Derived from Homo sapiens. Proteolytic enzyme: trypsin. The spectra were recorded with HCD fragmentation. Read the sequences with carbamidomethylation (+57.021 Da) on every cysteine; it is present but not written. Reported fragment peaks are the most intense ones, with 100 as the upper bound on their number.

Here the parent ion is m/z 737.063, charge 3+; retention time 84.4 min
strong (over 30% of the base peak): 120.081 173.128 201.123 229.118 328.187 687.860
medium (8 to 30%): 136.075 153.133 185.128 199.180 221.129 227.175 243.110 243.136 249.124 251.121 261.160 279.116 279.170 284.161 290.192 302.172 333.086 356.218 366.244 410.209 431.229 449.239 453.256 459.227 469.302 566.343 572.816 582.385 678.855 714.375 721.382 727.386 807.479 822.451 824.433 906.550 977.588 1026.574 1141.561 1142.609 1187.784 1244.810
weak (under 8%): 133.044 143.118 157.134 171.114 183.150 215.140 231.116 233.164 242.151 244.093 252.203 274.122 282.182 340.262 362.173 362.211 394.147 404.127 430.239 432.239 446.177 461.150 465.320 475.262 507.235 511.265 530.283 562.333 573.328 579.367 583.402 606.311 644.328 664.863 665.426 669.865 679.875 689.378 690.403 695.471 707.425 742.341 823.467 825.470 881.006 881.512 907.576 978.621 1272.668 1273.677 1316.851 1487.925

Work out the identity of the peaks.
- imm F, 120.081
- imm C(cam), 133.044
- imm Y, 136.075
- y1, 153.133
- a2, 173.128
- b2, 201.123
- int. AVA, 242.151
- int. GDA, 244.093
- int. PLA, 282.182
- b3-H2O, 284.161
- y2, 290.192
- b3, 302.172
- int. CGD, 333.086
- int. ITF, 362.211
- int. CGDA, 404.127
- b4-H2O, 431.229
- b4-H2O iso1, 432.239
- int. LCGD, 446.177
- b4, 449.239
- y3, 453.256
- y4, 566.343
- y7, 807.479
- y16^2+, 824.433
- y8, 906.550
- y9, 977.588

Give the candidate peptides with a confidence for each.
SITFLCGDAGPLAVAAVLYHK(+6)
Confidence in the match: 99%